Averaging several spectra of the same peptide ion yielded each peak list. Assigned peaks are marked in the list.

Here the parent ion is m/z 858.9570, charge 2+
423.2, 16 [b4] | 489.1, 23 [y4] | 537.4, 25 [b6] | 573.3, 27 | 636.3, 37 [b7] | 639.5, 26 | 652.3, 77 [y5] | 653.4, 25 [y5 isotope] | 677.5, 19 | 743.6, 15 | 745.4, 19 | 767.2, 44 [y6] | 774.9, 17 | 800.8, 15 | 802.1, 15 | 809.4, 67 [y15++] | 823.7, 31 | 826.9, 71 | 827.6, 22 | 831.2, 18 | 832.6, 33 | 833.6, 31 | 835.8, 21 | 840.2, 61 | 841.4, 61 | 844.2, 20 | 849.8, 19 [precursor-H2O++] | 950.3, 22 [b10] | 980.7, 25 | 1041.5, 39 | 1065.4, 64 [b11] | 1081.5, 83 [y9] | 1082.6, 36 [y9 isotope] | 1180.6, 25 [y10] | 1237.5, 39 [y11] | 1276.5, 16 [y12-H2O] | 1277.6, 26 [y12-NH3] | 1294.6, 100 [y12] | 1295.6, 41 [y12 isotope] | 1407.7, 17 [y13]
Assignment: VPLLGGVTNVDYGWAR (prob. 99%)
Modified residues: none | Formula: C79H121N21O22 | Theoretical neutral mass: 1715.8995 Da | Bonds covered: 9 of 15 | Taxon: Schizosaccharomyces pombe | Residues whose order the peaks leave open: P2-L3, T8-V10, G13-R16

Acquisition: Sampled organism(s): Schizosaccharomyces pombe. Fragmentation mode: CID. Fragment m/z values are accurate only to about 0.5.